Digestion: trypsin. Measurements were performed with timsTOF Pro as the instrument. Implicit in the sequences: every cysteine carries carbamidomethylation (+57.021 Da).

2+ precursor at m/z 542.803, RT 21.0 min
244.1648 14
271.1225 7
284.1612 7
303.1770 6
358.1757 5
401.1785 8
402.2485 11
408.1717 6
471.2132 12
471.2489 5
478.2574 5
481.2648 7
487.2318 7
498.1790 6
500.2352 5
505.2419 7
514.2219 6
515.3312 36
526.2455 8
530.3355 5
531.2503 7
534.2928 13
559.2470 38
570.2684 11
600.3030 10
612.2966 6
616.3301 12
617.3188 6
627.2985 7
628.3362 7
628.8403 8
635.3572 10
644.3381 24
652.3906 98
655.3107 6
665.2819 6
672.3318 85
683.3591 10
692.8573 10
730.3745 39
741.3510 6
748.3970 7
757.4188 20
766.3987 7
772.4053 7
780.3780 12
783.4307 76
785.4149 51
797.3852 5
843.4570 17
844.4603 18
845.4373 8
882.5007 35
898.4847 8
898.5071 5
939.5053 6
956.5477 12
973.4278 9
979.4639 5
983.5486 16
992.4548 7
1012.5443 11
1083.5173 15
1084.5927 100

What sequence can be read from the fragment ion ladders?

Precursor neutral mass is 1083.591 Da (m/z 542.803, charge state 2+).

y series (read from the C-terminus; start 19.018, water plus a proton):
y2 303.1770: +284.1592 = a gap (could be Q + R, in either order)
y3 402.2485: +99.0715 = V
y4 515.3312: +113.0827 = L/I
y5 652.3906: +137.0594 = H
y6 783.4307: +131.0401 = M
y7 882.5007: +99.0700 = V
y8 983.5486: +101.0479 = T
Delta (MH+ - last y): 101.05 = T

b series, reading in from the N-terminus, initial value a proton (1.007):
b 570.2684: +569.2611 = a gap (residues unknown)
b 683.3591: +113.0907 = L/I
From the last b ion to the whole peptide (MH+ - H2O): 383.23 = a gap (residues unknown)

From these steps alone: TTVMHLV[gap 284.1592]. Mass does not tell L from I, so L stands for either.

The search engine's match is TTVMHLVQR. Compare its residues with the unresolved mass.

The gap of 284.1592 is QR, calculated 284.160.
Whole peptide: calculated 1083.586 Da, measured 1083.591.

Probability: 0.99
Peak identities:
303.1770 → y(2)
402.2485 → y(3)
515.3312 → y(4)
652.3906 → y(5)
783.4307 → y(6)
882.5007 → y(7)
983.5486 → y(8)
570.2684 → b(5)
683.3591 → b(6)
766.3987 → y(6)-NH3
284.1612 → b(3)-H2O
534.2928 → precursor-NH3 2+
1084.5927 → precursor
Apparently also in the isolation window: REDGTLIINKDEPK [z=3] - y(2) 244.1648, b(3) 401.1785, b(5) 559.2470, y(5) 616.3301, b(6) 672.3318, y(6) 730.3745, b(7) 785.4149, y(7) 843.4570, b(8) 898.5071, y(8) 956.5477, b(9) 1012.5443